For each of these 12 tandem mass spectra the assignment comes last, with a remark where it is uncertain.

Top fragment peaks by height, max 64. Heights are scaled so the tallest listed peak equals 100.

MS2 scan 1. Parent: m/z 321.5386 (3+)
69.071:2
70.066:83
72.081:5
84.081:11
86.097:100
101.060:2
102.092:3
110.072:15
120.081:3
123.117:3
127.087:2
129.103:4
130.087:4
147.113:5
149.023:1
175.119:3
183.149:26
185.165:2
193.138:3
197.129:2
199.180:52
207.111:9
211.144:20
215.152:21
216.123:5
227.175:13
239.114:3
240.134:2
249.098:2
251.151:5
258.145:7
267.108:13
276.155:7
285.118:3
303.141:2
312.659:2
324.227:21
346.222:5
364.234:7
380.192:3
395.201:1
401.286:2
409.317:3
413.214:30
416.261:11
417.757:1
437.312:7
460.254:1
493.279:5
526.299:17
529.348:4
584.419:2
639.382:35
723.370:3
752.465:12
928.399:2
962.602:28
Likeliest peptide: PLILIHEK, 70% or PIILIHEK, 30%
Peak assignments (first sequence): Imm-L/I at 86.10, Imm-P at 70.07, internal-LI-CO at 199.18, y(5) at 639.38, y(3) at 413.21, p at 962.60, a(2) at 183.15, b(3) at 324.23, b(2) at 211.14, y(4) at 526.30, Imm-H at 110.07, internal-LI at 227.18, internal-HE at 267.11, y(6) at 752.47, Imm-K-NH3 at 84.08, y(3)++ at 207.11, y(2)-H2O at 258.15, internal-LIH at 364.23, y(2) at 276.16, b(4) at 437.31, y(1) at 147.11, internal-LIHE at 493.28, internal-IH at 251.15, y(1)-H2O at 129.10, y(1)-NH3 at 130.09, internal-HE-CO at 239.11, internal-IHE at 380.19, a(4) at 409.32, internal-HE-H2O at 249.10, y(3)-H2O at 395.20

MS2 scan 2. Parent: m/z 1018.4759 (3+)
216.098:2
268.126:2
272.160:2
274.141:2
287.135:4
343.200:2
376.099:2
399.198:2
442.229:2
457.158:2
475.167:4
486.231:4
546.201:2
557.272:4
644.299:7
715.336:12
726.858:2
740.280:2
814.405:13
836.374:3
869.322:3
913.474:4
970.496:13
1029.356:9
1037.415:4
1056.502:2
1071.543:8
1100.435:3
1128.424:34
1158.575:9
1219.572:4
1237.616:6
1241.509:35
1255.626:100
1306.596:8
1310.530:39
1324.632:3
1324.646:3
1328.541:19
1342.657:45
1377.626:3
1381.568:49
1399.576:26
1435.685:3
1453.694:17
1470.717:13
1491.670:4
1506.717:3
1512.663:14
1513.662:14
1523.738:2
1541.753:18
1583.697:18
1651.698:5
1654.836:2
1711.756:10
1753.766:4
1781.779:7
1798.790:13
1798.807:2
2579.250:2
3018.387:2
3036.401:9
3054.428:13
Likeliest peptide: C[Pyro-carbamidomethyl]MTVAGHEC[Carbamidomethyl]VISALAQSPSTGVVASASHDK, 70%
Peak assignments: y(13) at 1255.63, b(13)-H2O at 1381.57, y(14) at 1342.66, b(12)-H2O at 1310.53, b(11) at 1241.51, b(10) at 1128.42, b(13) at 1399.58, b(12) at 1328.54, b(15) at 1583.70, y(16) at 1541.75, y(15)-NH3 at 1453.69, b(14) isotope at 1513.66, b(14) at 1512.66, y(8) at 814.41, y(15) at 1470.72, b(17) at 1798.79, y(10) at 970.50, y(7) at 715.34, b(16) at 1711.76, b(9) at 1029.36, y(12) at 1158.58, y(11) at 1071.54, y(6) at 644.30, y(13)-H2O at 1237.62, y(4) at 486.23, y(5) at 557.27, internal-AQS at 287.14, b(4) at 475.17, y(9) at 913.47, b(8) at 869.32, y(14)-H2O at 1324.65, a(10) at 1100.44, internal-QS at 216.10, internal-TVA at 272.16, y(16)-H2O at 1523.74, y(17) at 1654.84, internal-PSTGV at 442.23, b(4)-H2O at 457.16, b(7) at 740.28, internal-SALA at 343.20, y(26) at 2579.25, y(15)-H2O++ at 726.86, y(3) at 399.20, b(3) at 376.10, b(5) at 546.20

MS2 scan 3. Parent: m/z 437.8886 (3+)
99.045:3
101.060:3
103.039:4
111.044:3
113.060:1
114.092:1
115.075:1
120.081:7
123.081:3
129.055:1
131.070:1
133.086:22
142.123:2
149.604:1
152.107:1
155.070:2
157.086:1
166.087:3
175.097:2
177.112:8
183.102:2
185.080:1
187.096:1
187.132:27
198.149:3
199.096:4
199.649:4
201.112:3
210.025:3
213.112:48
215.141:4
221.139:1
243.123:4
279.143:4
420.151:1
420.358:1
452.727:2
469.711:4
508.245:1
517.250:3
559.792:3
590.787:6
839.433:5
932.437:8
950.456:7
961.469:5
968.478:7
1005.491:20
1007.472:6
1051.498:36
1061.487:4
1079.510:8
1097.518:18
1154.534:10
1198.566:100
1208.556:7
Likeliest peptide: none found

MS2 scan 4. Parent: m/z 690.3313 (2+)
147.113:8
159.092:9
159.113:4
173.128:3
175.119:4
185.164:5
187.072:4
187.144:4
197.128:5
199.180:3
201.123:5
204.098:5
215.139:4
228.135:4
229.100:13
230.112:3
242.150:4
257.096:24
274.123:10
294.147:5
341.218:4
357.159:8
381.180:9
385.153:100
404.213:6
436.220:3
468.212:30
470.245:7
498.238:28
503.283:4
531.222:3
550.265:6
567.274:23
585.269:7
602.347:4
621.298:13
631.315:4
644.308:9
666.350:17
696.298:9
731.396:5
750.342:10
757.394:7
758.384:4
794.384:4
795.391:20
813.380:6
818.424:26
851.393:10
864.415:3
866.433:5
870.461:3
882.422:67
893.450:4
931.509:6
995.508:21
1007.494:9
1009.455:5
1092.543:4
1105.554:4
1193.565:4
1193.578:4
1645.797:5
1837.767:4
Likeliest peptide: C[Pyro-carbamidomethyl]LQISEVVSSM[Oxidation]K, 75%
Peak assignments: b(3) at 385.15, y(8) at 882.42, y(4) at 468.21, b(4) at 498.24, y(8)-CH4SO at 818.42, b(2) at 257.10, y(5) at 567.27, y(9) at 995.51, y(7) at 795.39, y(6) at 666.35, a(2) at 229.10, b(6)-H2O at 696.30, y(3) at 381.18, y(1) at 147.11, a(3) at 357.16, a(4) at 470.25, b(5) at 585.27, y(9)-CH4SO at 931.51, b(7) at 813.38, y(4)-CH4SO at 404.21, internal-IS at 201.12, y(2) at 294.15, y(7)-CH4SO at 731.40, y(10)-H2O at 1105.55, y(5)-CH4SO at 503.28, internal-LQ at 242.15, y(6)-CH4SO at 602.35, y(8)-H2O at 864.42, internal-IS-CO at 173.13

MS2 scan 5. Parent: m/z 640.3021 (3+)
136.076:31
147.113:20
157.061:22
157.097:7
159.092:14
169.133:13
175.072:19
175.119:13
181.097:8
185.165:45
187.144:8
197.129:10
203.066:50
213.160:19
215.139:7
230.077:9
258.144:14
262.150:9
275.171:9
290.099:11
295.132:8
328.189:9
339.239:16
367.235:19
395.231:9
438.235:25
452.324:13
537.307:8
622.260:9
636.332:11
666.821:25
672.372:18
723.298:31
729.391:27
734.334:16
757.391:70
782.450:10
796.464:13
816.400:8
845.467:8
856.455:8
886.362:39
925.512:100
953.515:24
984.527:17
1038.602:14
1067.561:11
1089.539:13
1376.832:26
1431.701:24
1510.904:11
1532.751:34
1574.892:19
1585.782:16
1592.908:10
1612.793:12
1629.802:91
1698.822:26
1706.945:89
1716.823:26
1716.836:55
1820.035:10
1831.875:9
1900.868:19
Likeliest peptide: not identified

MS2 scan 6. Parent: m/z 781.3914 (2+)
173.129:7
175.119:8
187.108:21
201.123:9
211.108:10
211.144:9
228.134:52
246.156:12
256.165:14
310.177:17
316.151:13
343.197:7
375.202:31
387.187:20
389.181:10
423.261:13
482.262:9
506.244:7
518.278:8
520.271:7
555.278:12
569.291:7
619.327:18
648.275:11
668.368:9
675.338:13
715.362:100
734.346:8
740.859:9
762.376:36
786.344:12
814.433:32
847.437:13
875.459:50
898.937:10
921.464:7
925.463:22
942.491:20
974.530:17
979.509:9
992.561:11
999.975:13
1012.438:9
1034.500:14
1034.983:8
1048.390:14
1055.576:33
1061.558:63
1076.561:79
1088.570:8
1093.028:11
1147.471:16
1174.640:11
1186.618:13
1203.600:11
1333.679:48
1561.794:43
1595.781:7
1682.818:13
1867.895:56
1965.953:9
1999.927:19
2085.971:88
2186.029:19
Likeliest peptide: VQFMLQVPQDDIK with an M+1 precursor, 90%
Calculated mass: 1559.8018 Da
Matched intensity: 29%
Stretches of unproven order: V1-Q2, P8-K13
Peak assignments: y(6) at 715.36, b(2) at 228.13, y(11) at 1333.68, y(9) at 1055.58, y(7) at 814.43, b(3) at 375.20, y(8)-NH3 at 925.46, y(8) at 942.49, b(5) at 619.33, y(10) at 1186.62, b(2)-NH3 at 211.11, b(4) at 506.24

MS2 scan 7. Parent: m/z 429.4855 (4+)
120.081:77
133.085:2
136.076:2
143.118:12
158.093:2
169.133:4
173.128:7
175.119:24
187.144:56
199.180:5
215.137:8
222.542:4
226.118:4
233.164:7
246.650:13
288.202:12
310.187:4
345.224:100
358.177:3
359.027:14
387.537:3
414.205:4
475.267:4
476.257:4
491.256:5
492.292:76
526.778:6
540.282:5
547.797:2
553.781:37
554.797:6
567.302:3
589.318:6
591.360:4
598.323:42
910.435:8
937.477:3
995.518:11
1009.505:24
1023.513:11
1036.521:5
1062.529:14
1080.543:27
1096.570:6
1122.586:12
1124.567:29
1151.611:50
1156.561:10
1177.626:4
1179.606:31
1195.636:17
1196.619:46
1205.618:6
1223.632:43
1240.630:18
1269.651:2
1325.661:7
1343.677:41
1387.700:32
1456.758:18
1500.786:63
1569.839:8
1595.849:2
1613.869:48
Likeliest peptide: TLLFGEKPVTVFGIR, carrying a calcium ion in place of two protons (+37.947 Da) at an undetermined site, 90%
Peak assignments: y(3) at 345.22, Imm-F at 120.08, y(4) at 492.29, y(13) at 1500.79, a(2) at 187.14, y(14) at 1613.87, b(11) at 1223.63, b(10)-H2O++ at 553.78, y(12) at 1387.70, b(10) at 1124.57, y(1) at 175.12, y(11) at 1240.63, a(11) at 1195.64, y(4)++ at 246.65, y(2) at 288.20, b(9) at 1023.51, a(9) at 995.52, b(2) at 215.14, b(11)-H2O at 1205.62, a(10) at 1096.57, y(5) at 591.36, b(7)++ at 414.21, y(4)-NH3 at 475.27, y(14)-H2O at 1595.85, y(1)-NH3 at 158.09

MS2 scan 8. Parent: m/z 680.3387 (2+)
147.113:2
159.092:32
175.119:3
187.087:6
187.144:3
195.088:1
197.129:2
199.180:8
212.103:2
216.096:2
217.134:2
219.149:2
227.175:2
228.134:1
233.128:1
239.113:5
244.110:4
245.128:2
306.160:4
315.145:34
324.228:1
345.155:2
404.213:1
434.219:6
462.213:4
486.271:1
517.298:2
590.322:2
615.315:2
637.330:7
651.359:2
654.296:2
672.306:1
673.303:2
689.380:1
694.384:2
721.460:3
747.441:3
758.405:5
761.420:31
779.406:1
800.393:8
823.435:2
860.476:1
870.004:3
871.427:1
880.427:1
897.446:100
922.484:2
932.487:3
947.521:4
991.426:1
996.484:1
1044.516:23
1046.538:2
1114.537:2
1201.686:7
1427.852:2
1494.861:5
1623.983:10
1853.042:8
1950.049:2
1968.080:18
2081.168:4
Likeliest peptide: AGWFPYGYIER with an M+1 precursor, 99%
Calculated mass: 1357.6455 Da
Matched intensity: 54%
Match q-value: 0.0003
Protein's organism: Arabidopsis thaliana
Stretches of unproven order: A1-W3, G7-E10
Peak assignments: y(7) at 897.45, b(3) at 315.15, Imm-W at 159.09, y(8) at 1044.52, y(6) at 800.39, y(5) at 637.33, a(4) at 434.22, b(4) at 462.21, y(1) at 175.12, internal-FP at 245.13, internal-FP-CO at 217.13, y(7)-NH3 at 880.43

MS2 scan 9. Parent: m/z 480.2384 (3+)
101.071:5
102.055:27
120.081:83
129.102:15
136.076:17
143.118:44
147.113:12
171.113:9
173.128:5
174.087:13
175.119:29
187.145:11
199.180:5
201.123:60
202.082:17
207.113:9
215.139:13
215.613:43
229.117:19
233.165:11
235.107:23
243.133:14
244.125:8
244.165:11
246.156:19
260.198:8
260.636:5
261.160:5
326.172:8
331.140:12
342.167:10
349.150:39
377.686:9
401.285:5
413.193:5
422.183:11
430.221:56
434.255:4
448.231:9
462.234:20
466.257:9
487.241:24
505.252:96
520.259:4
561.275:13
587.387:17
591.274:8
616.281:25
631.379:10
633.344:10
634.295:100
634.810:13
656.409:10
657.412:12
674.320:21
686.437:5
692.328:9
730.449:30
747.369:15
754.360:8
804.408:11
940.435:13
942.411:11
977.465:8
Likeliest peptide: NSFIETLEGW[Oxidation]AR, 90%
Calculated mass: 1437.6888 Da
Error: +3.1 ppm
Matched intensity: 59%
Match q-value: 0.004
Stretches of unproven order: N1-S2
Peak assignments: y(5) at 634.30, y(4) at 505.25, Imm-F at 120.08, y(3)-H2O at 430.22, b(3) at 349.15, y(1) at 175.12, Imm-E at 102.06, y(5)-H2O at 616.28, y(4)-H2O at 487.24, internal-SF at 235.11, b(6)-H2O at 674.32, b(4) at 462.23, y(2) at 246.16, b(2) at 202.08, y(6) at 747.37, internal-IE at 243.13, a(2) at 174.09, internal-TL at 215.14, b(3)-H2O at 331.14, internal-TL-CO at 187.15, internal-FI-CO at 233.17, internal-SF-CO at 207.11, y(3) at 448.23, b(6) at 692.33, b(5) at 591.27, y(8) at 977.47, internal-FI at 261.16

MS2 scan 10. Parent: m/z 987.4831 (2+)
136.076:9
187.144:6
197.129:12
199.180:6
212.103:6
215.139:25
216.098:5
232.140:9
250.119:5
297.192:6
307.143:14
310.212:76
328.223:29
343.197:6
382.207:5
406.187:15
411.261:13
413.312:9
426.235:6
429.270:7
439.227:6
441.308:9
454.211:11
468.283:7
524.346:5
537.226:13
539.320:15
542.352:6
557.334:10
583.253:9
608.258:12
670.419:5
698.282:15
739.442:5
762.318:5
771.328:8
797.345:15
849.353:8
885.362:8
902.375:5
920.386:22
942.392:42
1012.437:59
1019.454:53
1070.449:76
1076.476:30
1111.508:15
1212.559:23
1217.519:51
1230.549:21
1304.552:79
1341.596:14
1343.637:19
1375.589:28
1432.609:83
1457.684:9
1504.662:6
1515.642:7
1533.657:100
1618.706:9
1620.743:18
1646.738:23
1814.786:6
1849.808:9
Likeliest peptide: ITIITGASFGAGNYAMC[Propionamide]GR, 90%
Calculated mass: 1972.9499 Da
Error: +0.9 ppm
Matched intensity: 62%
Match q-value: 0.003
Stretches of unproven order: I1-T2, G10-A11, G18-R19
Peak assignments: y(15) at 1533.66, y(14) at 1432.61, y(12) at 1304.55, b(3)-H2O at 310.21, y(10) at 1070.45, y(11) at 1217.52, y(8) at 942.39, b(3) at 328.22, y(13) at 1375.59, b(2) at 215.14, y(16) at 1646.74, y(3) at 406.19, y(4) at 537.23, b(2)-H2O at 197.13, y(5) at 608.26, y(2) at 232.14, a(4) at 413.31, b(4) at 441.31, Imm-Y at 136.08, y(6) at 771.33, y(7) at 885.36, internal-TIIT at 429.27, y(15)-H2O at 1515.64, a(2) at 187.14, b(5) at 542.35, internal-ITGA at 343.20, b(8)-H2O at 739.44, b(5)-H2O at 524.35, b(7) at 670.42, internal-GAS at 216.10

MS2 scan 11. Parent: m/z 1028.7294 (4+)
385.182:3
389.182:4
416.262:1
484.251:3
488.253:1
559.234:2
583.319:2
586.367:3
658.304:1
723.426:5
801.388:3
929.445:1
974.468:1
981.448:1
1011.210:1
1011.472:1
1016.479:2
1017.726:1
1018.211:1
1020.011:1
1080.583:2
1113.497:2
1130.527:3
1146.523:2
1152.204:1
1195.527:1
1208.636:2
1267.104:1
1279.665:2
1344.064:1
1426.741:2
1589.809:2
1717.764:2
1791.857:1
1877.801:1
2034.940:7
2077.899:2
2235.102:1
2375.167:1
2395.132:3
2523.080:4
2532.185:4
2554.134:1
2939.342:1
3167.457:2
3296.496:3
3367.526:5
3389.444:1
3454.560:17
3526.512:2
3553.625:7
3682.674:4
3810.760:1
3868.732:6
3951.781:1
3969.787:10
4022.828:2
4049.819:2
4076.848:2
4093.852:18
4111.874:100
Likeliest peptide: unidentified

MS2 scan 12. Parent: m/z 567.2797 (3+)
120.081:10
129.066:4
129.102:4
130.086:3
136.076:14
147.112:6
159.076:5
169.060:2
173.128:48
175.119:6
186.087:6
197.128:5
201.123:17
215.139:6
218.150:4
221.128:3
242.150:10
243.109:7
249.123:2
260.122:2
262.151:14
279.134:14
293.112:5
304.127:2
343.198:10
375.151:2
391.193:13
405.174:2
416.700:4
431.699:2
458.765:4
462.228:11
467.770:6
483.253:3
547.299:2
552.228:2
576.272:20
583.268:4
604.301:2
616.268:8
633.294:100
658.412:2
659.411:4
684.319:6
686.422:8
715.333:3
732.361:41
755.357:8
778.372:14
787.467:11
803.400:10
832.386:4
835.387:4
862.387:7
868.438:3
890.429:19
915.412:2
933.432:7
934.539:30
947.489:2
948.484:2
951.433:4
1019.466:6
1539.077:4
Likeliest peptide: FRPN[Deamidated]STQLATSSFDK, 50% or FRPNSTQ[Deamidated]LATSSFDK, 25%
Peak assignments (first sequence): y(3)-H2O at 391.19, Imm-F at 120.08, y(7) at 755.36, y(1) at 147.11, y(6) at 684.32, y(1)-H2O at 129.10, b(7) at 832.39, y(5) at 583.27, b(7)++ at 416.70, y(1)-NH3 at 130.09, y(8) at 868.44

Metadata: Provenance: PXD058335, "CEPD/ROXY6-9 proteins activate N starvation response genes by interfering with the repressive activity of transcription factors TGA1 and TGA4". Organism(s): Arabidopsis thaliana. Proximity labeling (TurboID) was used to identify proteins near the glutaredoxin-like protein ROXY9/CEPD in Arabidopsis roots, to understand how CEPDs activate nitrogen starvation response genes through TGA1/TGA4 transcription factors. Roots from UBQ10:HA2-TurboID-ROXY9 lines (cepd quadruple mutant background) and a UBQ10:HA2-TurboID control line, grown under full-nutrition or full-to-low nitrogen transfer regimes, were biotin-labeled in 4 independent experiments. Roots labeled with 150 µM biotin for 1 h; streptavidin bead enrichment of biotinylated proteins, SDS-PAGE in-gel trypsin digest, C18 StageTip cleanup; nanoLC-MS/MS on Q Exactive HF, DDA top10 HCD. Enzymatic digestion was performed using trypsin. Measurements were performed with Q Exactive HF as the instrument. Where isotope peaks gave a fragment's charge, it was converted to its singly charged m/z.